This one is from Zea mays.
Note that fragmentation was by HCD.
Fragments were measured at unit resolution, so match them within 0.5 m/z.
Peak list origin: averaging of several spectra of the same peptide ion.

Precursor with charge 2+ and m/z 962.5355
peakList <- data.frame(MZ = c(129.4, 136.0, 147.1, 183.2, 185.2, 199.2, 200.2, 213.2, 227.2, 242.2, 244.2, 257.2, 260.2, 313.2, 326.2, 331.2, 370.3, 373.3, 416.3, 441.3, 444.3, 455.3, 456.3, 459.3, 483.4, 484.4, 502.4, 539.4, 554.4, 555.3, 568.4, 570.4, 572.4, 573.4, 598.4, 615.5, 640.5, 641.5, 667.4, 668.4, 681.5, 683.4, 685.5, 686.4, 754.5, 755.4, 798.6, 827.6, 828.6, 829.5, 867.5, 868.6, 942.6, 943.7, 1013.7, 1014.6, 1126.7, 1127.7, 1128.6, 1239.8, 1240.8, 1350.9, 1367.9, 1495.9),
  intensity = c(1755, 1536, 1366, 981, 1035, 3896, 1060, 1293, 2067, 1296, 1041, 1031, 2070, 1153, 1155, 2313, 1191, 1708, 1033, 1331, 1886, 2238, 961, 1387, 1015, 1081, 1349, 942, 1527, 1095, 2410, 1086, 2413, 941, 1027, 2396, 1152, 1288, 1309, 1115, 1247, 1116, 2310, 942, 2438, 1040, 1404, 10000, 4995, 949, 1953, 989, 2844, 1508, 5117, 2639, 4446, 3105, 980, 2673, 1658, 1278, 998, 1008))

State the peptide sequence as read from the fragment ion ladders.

The uncharged mass of the precursor at m/z 962.5355 (2+) is 1923.056 Da.

y ladder from the C-terminus, baseline water + proton = 19.018:
y1 147.1: +128.1 = K/Q
y2 260.2: +113.1 = L/I
y3 373.3: +113.1 = L/I
y4 502.4: +129.1 = E
y5 615.5: +113.1 = L/I
y7 827.6: +212.1 = a gap consistent with D + P, or L/I + V
y8 942.6: +115.0 = D
y9 1013.7: +71.1 = A
y10 1126.7: +113.0 = L/I
y11 1239.8: +113.1 = L/I
y12 1367.9: +128.1 = K/Q
y ion 1495.9: +128.0 = a gap consistent with K/Q, or A + G
From the final y ion to the whole peptide (MH+): 428.2 = a gap that this step does not resolve

b ions read from the N-terminal end; the starting point is a proton (1.007):
b2 227.2: +226.2 = a gap consistent with E + P, or L/I + L/I
b ion 685.5: +458.3 = a gap that this step does not resolve
b ion 798.6: +113.1 = L/I

The complement of y 1495.9 lies 202.0 from b 227.2: a gap consistent with A + M, or C + V, or D + S, or T + T

Sequence with mass gaps: [226.2 Da][202.0 Da][128.0 Da](K/Q)LLAD[212.1 Da]LELL(K/Q). I and L are not distinguished.

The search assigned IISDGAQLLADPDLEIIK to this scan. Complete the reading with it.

II weighs 226.168, for the gap of 226.2.
SD weighs 202.059, for the gap of 202.0.
GA weighs 128.059, for the gap of 128.0.
PD weighs 212.080, for the gap of 212.1.
Its calculated mass is 1923.056 Da, and the precursor gives 1923.056.

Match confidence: 0.99
What each peak is: 147.1: y1, 199.2: a2, 227.2: b2, 242.2: y2-H2O, 260.2: y2, 373.3: y3, 484.4: y4-H2O, 502.4: y4, 539.4: b6-H2O, 615.5: y5, 667.4: b7-H2O, 685.5: b7, 686.4: b7 13C, 798.6: b8, 827.6: y7, 828.6: y7 13C, 942.6: y8, 943.7: y8 13C, 1013.7: y9, 1014.6: y9 13C, 1126.7: y10, 1127.7: y10 13C, 1239.8: y11, 1240.8: y11 13C, 1350.9: y12-NH3, 1367.9: y12, 1495.9: y14